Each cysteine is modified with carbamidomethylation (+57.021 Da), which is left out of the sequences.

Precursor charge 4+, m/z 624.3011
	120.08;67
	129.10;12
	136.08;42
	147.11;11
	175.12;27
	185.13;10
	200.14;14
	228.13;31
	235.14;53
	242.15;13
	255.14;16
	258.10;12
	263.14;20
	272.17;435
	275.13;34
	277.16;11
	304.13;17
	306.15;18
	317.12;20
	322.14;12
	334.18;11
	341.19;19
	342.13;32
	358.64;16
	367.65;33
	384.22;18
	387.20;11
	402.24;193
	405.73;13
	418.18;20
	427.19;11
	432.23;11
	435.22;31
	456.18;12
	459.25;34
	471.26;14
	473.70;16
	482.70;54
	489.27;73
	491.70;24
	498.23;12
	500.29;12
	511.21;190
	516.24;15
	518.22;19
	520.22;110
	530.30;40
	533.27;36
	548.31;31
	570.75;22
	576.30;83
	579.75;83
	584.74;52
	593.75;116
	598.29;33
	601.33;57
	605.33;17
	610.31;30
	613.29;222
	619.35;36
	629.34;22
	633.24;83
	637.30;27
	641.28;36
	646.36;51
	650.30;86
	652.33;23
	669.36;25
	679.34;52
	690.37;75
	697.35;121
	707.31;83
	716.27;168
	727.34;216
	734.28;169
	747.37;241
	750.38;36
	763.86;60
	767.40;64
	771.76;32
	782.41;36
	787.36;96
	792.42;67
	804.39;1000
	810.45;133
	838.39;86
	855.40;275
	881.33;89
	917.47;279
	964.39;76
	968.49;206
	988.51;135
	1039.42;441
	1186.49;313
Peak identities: 120.08 [imm. F], 175.12 [y1], 200.14 [internal-LN-CO], 228.13 [internal-LN], 242.15 [internal-IQ], 255.14 [y2-NH3], 272.17 [y2], 275.13 [b2], 306.15 [internal-FTG], 317.12 [b5++], 342.13 [internal-PED], 358.64 [b6-H2O++], 367.65 [b6++], 387.20 [y3], 456.18 [internal-NPED], 482.70 [b8-H2O++], 491.70 [b8++], 498.23 [y4-H2O], 511.21 [b9-H2O++], 516.24 [y4], 518.22 [b4], 520.22 [b9++], 584.74 [b10-H2O++], 593.75 [b10++], 613.29 [y5], 633.24 [b5], 641.28 [b11-H2O++], 650.30 [b11++], 707.31 [b12++], 716.27 [b6-H2O], 727.34 [y6], 734.28 [b6], 763.86 [b13++], 855.40 [y7], 964.39 [b8-H2O], 968.49 [y8], 1039.42 [b9], 1186.49 [b10]
Hits:
1) HHNEDTFTGFLNIIQNPEDPR	99%
Modifications: none
Chemical formula: C109H160N32O36
Calculated mass: 2493.1673 Da
Precursor error: +3.2 ppm
Share of listed intensity explained: 50%
Bond coverage: 17 of 20
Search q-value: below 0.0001
Protein's organism: Toxoplasma gondii
Measured neutral mass: 2493.175 Da
Residues the ladder does not order: N3-E4, F7-T8

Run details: Species in the dataset: Homo sapiens and Toxoplasma gondii RH. Conditions of this sample: strain: RH AP2XII-1 mAID / AP2XI-2 mAID; material: infected human foreskin fibroblast cells; genotype: AP2XII-1 and AP2XI-2 conditional double knockdown (auxin-inducible degron); treatment: indole-3-acetic acid (AP2 depletion); time: 48 h; medium: DMEM with 10% fetal bovine serum. Digestion protease: trypsin. What were the spectra measured on? Q Exactive HF.